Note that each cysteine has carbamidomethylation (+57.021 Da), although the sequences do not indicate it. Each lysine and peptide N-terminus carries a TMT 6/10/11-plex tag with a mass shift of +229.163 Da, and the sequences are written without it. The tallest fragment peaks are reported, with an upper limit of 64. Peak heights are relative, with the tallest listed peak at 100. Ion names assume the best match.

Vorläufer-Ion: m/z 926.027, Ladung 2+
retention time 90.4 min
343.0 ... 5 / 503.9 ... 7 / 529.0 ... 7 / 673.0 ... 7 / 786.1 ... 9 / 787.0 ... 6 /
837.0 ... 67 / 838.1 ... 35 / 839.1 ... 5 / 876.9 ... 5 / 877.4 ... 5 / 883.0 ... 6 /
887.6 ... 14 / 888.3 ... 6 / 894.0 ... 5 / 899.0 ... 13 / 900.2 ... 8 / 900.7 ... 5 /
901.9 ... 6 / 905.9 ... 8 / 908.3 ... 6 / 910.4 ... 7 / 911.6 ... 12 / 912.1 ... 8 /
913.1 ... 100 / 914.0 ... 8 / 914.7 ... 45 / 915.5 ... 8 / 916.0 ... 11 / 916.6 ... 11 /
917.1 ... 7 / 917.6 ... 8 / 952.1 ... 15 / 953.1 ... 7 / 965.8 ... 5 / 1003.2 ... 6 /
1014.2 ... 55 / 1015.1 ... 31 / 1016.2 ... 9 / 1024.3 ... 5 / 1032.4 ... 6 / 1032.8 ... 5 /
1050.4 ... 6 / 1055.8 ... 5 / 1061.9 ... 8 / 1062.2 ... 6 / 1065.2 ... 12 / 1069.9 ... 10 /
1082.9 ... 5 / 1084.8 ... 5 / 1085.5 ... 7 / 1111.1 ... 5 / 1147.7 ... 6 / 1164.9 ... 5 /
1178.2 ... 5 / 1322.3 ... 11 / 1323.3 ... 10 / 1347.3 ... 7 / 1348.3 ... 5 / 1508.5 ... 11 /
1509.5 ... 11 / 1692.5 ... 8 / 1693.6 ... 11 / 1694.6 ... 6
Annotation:
837.0  y5
1014.2  b7
838.1  y5 13C
1015.1  b7 13C
952.1  y6
1065.2  y7
1322.3  y10
1509.5  y11 13C
916.6  precursor-H2O++
1508.5  y11
1323.3  y10 13C
786.1  b5
953.1  y6 13C
529.0  b2
1347.3  b10
503.9  y2
673.0  b4
787.0  b5 13C
343.0  b1
1178.2  y8
1348.3  b10 13C
Possible peptides:
* LWGSLLDGFEQK	0.90
PTMs: only the fixed ones | Chemical formula: C81[13C]8H137N17[15N]2O23 | Theoretical neutral mass: 1850.0344 Da | Matched intensity: 44% | Protein match: EMILIN-3 (EMILIN3, Q9NT22) | Observed mass: 1850.039 Da

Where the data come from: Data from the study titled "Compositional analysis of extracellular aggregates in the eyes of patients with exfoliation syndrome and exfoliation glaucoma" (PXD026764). The sample analysed here came from Homo sapiens. Conditions of this sample: material: lens capsule; fraction: 35% acetonitrile elution step. The proteins were cleaved with trypsin. Mass spectrometer: Orbitrap Fusion. Fragmentation method: CID. Expect fragment mass errors of up to 0.5 m/z.